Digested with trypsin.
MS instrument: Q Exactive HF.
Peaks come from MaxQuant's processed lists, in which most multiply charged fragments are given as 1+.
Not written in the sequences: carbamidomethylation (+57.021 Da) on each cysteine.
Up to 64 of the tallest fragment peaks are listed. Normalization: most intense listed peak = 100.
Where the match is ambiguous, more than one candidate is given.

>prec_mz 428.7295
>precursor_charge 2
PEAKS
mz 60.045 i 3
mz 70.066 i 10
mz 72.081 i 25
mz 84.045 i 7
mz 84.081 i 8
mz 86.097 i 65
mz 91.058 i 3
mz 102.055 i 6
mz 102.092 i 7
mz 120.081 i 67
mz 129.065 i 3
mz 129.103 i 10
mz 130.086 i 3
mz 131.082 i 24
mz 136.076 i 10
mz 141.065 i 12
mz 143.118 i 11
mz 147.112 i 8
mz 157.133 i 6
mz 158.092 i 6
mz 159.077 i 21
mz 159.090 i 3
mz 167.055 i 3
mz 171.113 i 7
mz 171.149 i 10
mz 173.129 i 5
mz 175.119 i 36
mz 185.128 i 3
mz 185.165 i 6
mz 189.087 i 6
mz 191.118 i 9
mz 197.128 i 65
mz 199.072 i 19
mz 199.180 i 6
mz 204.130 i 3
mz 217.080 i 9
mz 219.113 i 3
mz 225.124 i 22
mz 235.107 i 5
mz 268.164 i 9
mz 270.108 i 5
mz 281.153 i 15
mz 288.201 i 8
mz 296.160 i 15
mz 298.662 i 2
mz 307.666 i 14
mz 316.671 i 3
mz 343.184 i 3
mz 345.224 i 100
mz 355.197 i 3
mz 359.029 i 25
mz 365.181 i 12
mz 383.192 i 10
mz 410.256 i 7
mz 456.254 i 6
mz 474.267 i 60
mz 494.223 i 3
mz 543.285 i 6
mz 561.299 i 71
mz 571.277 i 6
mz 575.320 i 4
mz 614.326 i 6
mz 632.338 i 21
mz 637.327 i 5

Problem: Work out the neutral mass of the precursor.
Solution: Multiplying (m/z − 1.00728) by 2 gives a neutral mass of 855.444 Da.

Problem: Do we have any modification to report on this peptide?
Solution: Yes, the peptide is modified: cyclisation to pyroglutamate on the N-terminus.

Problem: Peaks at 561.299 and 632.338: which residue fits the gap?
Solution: Here the gap is 71.039, a match for alanine (A) with its residue mass of 71.037.

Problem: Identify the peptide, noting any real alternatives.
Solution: [Gln->pyro-Glu]-QLASEGIR (near certain, 99%)

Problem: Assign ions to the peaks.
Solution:
immonium S: 60.045
a1: 84.045
immonium L/I: 86.097
immonium E: 102.055
int AS-CO: 131.082
int AS-H2O: 141.065
int GI-CO: 143.118
int LA-CO: 157.133
y1-NH3: 158.092
int AS: 159.077
int GI: 171.113
y1: 175.119
int LA: 185.128
int SE-CO: 189.087
a2: 197.128
int SE-H2O: 199.072
int SE: 217.080
b2: 225.124
a3: 268.164
y5 2+: 281.153
y2: 288.201
b3: 296.160
y6-H2O 2+: 307.666
y6 2+: 316.671
y3: 345.224
a4: 355.197
b4-H2O: 365.181
b4: 383.192
y4-H2O: 456.254
y4: 474.267
b5-H2O: 494.223
y5-H2O: 543.285
y5: 561.299
y6-H2O: 614.326
y6: 632.338